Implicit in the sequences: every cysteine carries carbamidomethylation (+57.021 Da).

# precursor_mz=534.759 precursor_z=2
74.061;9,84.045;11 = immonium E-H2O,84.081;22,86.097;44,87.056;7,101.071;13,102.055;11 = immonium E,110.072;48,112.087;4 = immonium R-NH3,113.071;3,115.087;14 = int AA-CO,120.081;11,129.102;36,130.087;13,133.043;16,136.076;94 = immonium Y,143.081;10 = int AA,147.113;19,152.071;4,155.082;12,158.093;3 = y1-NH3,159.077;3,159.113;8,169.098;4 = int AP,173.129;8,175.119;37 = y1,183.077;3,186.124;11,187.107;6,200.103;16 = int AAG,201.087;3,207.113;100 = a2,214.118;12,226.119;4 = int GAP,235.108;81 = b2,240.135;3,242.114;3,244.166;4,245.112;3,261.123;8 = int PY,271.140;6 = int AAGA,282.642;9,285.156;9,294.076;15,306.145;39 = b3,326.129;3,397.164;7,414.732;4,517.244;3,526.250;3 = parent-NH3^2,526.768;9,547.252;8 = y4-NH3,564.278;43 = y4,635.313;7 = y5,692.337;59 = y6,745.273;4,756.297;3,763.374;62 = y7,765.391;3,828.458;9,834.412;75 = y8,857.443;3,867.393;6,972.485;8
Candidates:
1. AYAAGAPYER [near certain]
Mods: none | Chemical formula: C48H69N13O15 | Intensity explained: 63% | Cleavages seen: 6 of 9 | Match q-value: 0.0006 | Order taken from the database: A1-Y2, P7-E9

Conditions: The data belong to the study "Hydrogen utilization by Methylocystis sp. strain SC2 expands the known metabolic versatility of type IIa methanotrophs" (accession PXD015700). The sample analysed here came from Methylocystis hydrogenophila. Experimental condition: strain: SC2; material: cells. Digestion protease: trypsin. Tandem mass spectra were obtained on Q Exactive.